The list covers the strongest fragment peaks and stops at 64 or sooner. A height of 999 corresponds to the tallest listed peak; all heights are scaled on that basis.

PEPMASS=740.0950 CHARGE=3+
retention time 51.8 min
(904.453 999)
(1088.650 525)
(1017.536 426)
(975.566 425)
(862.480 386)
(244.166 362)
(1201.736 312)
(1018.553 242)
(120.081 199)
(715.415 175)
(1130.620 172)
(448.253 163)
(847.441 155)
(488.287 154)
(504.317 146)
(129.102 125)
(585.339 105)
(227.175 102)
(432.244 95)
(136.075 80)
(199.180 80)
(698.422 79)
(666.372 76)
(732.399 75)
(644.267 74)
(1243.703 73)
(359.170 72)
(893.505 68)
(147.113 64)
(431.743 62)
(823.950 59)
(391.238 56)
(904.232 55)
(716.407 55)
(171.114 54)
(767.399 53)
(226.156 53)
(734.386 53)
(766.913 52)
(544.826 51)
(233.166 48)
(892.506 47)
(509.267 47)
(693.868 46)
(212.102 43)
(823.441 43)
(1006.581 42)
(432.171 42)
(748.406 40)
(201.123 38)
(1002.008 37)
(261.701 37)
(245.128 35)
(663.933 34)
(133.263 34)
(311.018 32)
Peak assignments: y1 (147.11), y2 (244.17), y3 (391.24), y4 (448.25), y7 (732.40), y8 (847.44), y9 (904.45), y10 (1017.54), y10^2 (509.27), y11 (1130.62), y12 (1243.70), b4 (504.32), b6 (715.42), b7 (862.48), b7^2 (431.74), b8 (975.57), b8^2 (488.29), b9 (1088.65), b9^2 (544.83), b10 (1201.74), y1-H2O (129.10), y2-H2O (226.16), internal-IG (171.11), internal-LL-CO (199.18), internal-PN (212.10), internal-LL (227.18), internal-FP (245.13), internal-PNF (359.17), internal-PNFLL (585.34), internal-PNFLLL (698.42), imm F (120.08), imm Y (136.08)
Leading candidate: KLVYPNFLLLIGDNGIGFPK
Certainty: 99%
Not ruled out: none
PTMs: none; Calculated mass: 2217.2562 Da; Explained intensity: 81%; Cleavages seen: 13 of 19; Precursor neutral mass: 2217.263 Da; Order not fixed by the main ion series: K1-Y4, P5-N6, N14-I16

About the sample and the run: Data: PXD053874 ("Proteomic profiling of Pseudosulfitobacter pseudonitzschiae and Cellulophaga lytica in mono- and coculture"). Species in the dataset: Cellulophaga lytica and Pseudosulfitobacter pseudonitzschiae. Recorded for this sample: material: cells from agar colonies; medium: RMAR agar (1.2% agar). For digestion, trypsin was used. MS2 spectra: HCD, acquired on Orbitrap Exploris 480.